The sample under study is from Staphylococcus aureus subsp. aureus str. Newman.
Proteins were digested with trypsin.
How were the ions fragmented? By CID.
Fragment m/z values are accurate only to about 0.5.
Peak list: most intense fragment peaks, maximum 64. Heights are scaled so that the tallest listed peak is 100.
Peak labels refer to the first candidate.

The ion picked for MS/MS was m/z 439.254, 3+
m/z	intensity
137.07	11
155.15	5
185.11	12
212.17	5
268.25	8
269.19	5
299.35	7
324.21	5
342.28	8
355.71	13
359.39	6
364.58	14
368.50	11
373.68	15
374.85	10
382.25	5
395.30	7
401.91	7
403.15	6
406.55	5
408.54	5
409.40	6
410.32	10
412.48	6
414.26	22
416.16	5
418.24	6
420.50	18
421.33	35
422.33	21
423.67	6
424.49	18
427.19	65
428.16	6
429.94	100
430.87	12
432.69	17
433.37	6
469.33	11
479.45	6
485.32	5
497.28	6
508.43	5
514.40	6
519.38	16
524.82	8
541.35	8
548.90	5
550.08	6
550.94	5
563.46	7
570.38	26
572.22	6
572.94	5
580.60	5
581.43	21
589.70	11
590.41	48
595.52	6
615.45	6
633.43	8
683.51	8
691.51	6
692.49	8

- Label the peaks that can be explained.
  {"155.15": "y1 +K[+8.0142]", "469.33": "y4 +SVQ", "570.38": "y5 +T", "683.51": "y6 +L", "342.28": "y6(2+)", "410.32": "y7(2+) +K[+8.0142]", "524.82": "y9(2+) +ND", "590.41": "y10(2+) +M", "268.25": "b2 +K[+8.0142]M", "497.28": "b4 +ND", "633.43": "b5 +K[+8.0142]", "373.68": "b6(2+) +L", "424.49": "b7(2+) +T", "137.07": "y1-H2O", "581.43": "b10(2+) or y10-H2O(2+)"}

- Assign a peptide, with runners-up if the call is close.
  1) K[+8.0142]MNDK[+8.0142]LTSVQK[+8.0142]	0.99

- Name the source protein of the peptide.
  Uncharacterized protein (NWMN_1450, A0A0H3K8C7), residues 90 to 100.

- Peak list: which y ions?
  y1, y4, y5, y6, y7, y9 and y10.